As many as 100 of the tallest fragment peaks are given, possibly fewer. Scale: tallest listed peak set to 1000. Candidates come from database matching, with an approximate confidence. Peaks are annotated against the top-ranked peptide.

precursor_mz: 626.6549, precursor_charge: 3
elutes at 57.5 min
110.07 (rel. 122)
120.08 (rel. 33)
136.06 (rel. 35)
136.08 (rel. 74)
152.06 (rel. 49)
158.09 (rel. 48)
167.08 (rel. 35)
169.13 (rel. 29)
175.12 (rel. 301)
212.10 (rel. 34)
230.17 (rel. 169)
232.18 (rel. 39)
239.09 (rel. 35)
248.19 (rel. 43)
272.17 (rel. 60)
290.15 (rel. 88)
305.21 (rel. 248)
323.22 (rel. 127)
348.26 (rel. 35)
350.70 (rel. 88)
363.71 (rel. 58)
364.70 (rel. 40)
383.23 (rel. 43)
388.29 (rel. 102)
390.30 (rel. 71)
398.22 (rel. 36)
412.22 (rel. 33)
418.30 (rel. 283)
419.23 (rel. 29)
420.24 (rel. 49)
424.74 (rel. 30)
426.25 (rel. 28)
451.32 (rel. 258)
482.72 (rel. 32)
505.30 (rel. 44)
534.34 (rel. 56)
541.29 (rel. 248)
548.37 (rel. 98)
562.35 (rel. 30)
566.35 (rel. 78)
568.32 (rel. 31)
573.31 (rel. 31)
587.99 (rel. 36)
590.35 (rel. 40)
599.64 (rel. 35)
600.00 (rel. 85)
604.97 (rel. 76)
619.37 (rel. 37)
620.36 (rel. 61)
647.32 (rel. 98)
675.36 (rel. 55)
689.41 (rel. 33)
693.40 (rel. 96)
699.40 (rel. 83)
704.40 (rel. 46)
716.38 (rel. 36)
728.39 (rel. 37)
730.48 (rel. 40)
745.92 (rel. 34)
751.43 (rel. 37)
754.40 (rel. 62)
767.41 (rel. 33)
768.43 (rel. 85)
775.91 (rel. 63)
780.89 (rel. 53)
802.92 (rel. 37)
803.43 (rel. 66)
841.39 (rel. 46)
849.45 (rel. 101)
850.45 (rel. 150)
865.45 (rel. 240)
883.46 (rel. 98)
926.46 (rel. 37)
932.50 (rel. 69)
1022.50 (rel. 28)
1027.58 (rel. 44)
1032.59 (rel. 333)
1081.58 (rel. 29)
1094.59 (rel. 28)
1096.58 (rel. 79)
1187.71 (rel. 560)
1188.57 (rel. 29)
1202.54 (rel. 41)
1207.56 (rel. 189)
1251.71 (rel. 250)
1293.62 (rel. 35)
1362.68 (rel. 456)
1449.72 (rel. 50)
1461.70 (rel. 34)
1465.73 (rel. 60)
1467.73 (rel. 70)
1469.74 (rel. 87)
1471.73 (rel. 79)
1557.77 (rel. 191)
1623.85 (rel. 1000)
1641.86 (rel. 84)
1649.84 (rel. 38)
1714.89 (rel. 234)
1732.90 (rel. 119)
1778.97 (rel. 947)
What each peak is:
m/z 175.12: y1 +R
m/z 290.15: y2 +D
m/z 426.25: y4++ +K(tmtpro)E
m/z 1081.58: y6 +TE
m/z 541.29: y6++
m/z 418.30: b1 +(tmtpro)-L
m/z 158.09: y1-NH3
m/z 1362.68: y9-H3PO4
m/z 699.40: b4-H3PO4
m/z 745.92: b8-H3PO4++
m/z 803.43: b9-H3PO4++
m/z 390.30: a1
m/z 305.21: cleaved tag
Proposed sequence: (tmtpro)-LPS(ph)DTEK(tmtpro)EDR, very high
Chemical formula: C64[13C]14H131N16[15N]4O30P
Mass error: +0.0 ppm
Intensity explained: 19%
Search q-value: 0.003
Protein: Reticulon-4 (Rtn4, Q99P72)
Species: Mus musculus
Observed mass: 1876.943 Da
Order not shown by the fragments: P2-D4, T5-E6, K7-E8

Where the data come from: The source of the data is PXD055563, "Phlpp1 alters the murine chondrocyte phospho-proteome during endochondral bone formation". This sample is of Mus musculus origin. Conditions of this sample: material: chondrocytes; extract: phosphopeptide enriched (Fe-NTA); fraction: 04. Protease: trypsin. Acquisition was done on Orbitrap Fusion Lumos.